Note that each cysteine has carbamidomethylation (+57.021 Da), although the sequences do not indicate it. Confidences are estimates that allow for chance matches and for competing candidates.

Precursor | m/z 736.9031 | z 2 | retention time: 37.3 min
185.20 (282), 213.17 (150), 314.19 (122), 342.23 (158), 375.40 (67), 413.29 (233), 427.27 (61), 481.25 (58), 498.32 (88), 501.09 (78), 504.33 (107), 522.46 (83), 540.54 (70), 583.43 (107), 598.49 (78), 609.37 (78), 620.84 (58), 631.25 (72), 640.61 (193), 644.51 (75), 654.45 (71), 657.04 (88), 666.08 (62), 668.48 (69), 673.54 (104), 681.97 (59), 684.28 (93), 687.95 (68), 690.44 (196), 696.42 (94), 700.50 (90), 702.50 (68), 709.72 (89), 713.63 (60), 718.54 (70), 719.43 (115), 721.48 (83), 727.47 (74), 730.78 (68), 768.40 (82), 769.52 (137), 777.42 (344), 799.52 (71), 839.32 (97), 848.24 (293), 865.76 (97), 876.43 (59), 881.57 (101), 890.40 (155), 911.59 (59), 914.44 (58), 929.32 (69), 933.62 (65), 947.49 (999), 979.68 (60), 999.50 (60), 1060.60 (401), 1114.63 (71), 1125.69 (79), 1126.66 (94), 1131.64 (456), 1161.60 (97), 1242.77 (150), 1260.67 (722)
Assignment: VIEALGLSWEEVK (secure)
Mods: none
Explained intensity: 55%
Measured neutral mass: 1471.792 Da
Order taken from the database: V1-I2, E11-K13
Peak identities: a2 at 185.20, b2 at 213.17, a3 at 314.19, b3 at 342.23, y3 at 375.40, b4 at 413.29, a5 at 498.32, y4 at 504.33, b6 at 583.43, a7 at 668.48, y5 at 690.44, b7 at 696.42, y6 at 777.42, y7 at 890.40, y8 at 947.49, y9 at 1060.60, y10-NH3 at 1114.63, y10 at 1131.64, y11 at 1260.67

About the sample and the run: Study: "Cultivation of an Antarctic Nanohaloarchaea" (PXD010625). Recorded for this sample: run type: fraction series; organism: Candidatus Nanohaloarchaeum antarcticus with Halorubrum lacusprofundi (enrichment co-culture); material: cells (whole cell protein extract); extract: SDS-PAGE gel slice, in-gel trypsin digest; fraction: gel slice 95-175 kDa. Peptides were produced with trypsin as the protease. Measurements were performed with Orbitrap Fusion Lumos as the instrument. Fragment m/z values are accurate only to about 0.5.